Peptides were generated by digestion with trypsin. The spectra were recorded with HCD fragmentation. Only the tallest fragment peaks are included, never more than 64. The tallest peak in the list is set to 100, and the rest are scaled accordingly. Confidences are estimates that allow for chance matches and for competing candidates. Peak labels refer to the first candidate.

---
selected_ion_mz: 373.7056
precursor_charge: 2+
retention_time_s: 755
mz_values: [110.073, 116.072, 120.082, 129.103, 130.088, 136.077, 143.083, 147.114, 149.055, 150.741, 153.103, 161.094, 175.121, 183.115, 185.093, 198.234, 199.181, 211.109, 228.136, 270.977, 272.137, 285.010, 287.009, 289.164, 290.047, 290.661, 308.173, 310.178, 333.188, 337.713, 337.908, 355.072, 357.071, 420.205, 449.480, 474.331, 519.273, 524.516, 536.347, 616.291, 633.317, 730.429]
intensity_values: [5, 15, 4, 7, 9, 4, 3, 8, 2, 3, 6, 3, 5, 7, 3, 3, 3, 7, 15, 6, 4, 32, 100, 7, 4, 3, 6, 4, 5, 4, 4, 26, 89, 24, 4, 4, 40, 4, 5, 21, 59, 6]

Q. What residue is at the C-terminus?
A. Arginine, i.e. R.

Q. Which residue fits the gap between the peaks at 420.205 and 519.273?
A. The gap equals 99.068 and corresponds to valine (V), which has a residue mass of 99.068.

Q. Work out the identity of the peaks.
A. {"633.317": "y5", "519.273": "y4", "420.205": "y3", "616.291": "y5-NH3", "228.136": "b2", "211.109": "b2-NH3", "289.164": "y2", "175.121": "y1", "272.137": "y2-NH3", "310.178": "b3-NH3"}

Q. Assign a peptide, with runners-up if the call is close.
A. INVMNR
ID confidence: 0.99

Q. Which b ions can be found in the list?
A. b2.

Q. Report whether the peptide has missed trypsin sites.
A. None were missed.

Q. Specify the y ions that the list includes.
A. y1, y2, y3, y4 and y5.

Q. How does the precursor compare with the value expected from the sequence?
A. Theory gives m/z 373.7025; the error is then +8.2 ppm.